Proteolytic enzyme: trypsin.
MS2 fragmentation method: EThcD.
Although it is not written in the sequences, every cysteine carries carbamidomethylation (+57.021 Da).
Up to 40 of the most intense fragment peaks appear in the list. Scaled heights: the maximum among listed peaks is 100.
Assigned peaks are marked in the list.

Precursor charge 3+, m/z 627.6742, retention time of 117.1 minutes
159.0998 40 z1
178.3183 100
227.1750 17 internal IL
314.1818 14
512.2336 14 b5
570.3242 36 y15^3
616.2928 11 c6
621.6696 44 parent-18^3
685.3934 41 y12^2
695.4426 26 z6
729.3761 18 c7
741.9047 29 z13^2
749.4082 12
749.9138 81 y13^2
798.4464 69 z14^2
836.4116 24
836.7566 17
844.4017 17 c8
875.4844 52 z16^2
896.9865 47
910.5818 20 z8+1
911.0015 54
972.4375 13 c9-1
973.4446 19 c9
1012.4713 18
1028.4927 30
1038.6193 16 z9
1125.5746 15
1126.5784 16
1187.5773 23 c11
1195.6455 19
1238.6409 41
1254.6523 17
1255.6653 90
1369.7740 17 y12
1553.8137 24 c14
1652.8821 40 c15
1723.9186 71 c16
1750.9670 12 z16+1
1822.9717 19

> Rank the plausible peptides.
DGPIESLDETILRPVAR [0.99]